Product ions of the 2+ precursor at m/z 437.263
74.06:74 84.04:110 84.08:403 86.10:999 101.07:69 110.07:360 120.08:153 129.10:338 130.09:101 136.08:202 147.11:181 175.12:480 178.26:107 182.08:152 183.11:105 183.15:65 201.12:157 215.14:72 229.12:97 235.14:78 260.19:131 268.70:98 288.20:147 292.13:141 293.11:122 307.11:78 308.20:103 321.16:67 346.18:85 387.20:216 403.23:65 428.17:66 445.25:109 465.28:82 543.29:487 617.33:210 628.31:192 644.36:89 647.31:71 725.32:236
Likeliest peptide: KKPPIQY (very weak, 35%)
Identified fragments: {"182.08": "y1", "617.33": "y5", "292.13": "y2-H2O", "293.11": "y2-NH3", "308.20": "int PPI", "84.04": "immonium Q-NH3", "84.08": "immonium K-NH3", "86.10": "immonium L/I", "101.07": "immonium Q", "136.08": "immonium Y"}

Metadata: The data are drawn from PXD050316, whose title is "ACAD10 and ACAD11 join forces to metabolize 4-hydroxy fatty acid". Source organism: Homo sapiens. Sample conditions: material: cell lysate affinity pull-down; extract: anti-HA pull-down. Enzymatic digestion was performed using trypsin. Note that the data were acquired on Orbitrap Fusion Lumos with HCD fragmentation.